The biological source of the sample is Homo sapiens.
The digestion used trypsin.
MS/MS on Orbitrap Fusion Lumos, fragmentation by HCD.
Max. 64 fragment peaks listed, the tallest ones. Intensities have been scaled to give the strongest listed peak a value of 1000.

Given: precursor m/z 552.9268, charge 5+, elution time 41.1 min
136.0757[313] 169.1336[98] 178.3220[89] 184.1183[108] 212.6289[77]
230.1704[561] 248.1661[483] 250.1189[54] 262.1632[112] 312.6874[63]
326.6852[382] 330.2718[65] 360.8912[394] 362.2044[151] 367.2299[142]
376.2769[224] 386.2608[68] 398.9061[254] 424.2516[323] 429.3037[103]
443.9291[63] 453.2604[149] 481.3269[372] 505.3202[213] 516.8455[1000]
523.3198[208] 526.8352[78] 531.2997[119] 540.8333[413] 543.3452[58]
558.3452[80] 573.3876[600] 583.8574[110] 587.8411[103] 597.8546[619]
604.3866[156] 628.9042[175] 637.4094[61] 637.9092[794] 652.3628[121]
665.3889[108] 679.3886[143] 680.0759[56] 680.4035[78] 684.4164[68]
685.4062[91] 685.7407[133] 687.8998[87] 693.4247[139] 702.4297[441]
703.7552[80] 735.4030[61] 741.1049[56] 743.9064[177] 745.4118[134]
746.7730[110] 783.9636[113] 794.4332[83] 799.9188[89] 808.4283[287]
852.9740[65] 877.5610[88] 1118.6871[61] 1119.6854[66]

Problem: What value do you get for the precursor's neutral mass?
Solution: Subtract 1.00728 from the m/z and multiply the result by 5: 2759.598 Da.

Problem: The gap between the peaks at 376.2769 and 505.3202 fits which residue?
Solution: The gap amounts to 129.0433; the matching residue is glutamate (E) at residue mass 129.0426.

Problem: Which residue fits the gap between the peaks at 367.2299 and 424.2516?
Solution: The difference is 57.0217, which corresponds to glycine (G), residue mass 57.0215.

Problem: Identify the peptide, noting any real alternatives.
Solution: [TMT6plex]-HGVEAK[TMT6plex]NYEEIAK[TMT6plex]VEK[TMT6plex], probability 99%

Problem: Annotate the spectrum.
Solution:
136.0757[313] [imm. Y] 169.1336[98] [none] 178.3220[89] [none] 184.1183[108] [b1^2+] 212.6289[77] [b2^2+]
230.1704[561] [cleaved tag] 248.1661[483] [none] 250.1189[54] [none] 262.1632[112] [b3^2+] 312.6874[63] [none]
326.6852[382] [b4^2+] 330.2718[65] [none] 360.8912[394] [b6^3+] 362.2044[151] [b5^2+] 367.2299[142] [b1]
376.2769[224] [y1] 386.2608[68] [none] 398.9061[254] [b7^3+] 424.2516[323] [b2] 429.3037[103] [int. AK[TMT6plex]]
443.9291[63] [none] 453.2604[149] [b8^3+] 481.3269[372] [y4^2+] 505.3202[213] [y2] 516.8455[1000] [y5^2+]
523.3198[208] [b3] 526.8352[78] [none] 531.2997[119] [none] 540.8333[413] [b6^2+] 543.3452[58] [int. AK[TMT6plex]N]
558.3452[80] [int. EAK[TMT6plex]] 573.3876[600] [y6^2+] 583.8574[110] [none] 587.8411[103] [none] 597.8546[619] [b7^2+]
604.3866[156] [y3] 628.9042[175] [y7-H2O^2+] 637.4094[61] [none] 637.9092[794] [y7^2+] 652.3628[121] [b4]
665.3889[108] [none] 679.3886[143] [b8^2+] 680.0759[56] [y11^3+] 680.4035[78] [none] 684.4164[68] [none]
685.4062[91] [none] 685.7407[133] [none] 687.8998[87] [none] 693.4247[139] [y8-H2O^2+] 702.4297[441] [y8^2+]
703.7552[80] [y12^3+] 735.4030[61] [none] 741.1049[56] [none] 743.9064[177] [b9^2+] 745.4118[134] [none]
746.7730[110] [y13^3+] 783.9636[113] [y9^2+] 794.4332[83] [none] 799.9188[89] [b10-NH3^2+] 808.4283[287] [b10^2+]
852.9740[65] [none] 877.5610[88] [none] 1118.6871[61] [none] 1119.6854[66] [none]

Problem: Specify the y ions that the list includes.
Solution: y1, y2, y3, y4, y5, y6, y7, y8, y9, y11, y12 and y13.

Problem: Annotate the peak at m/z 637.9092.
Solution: That peak, m/z 637.9092, is y7^2+: the last 7 residues (EIAKVEK), charge 2+.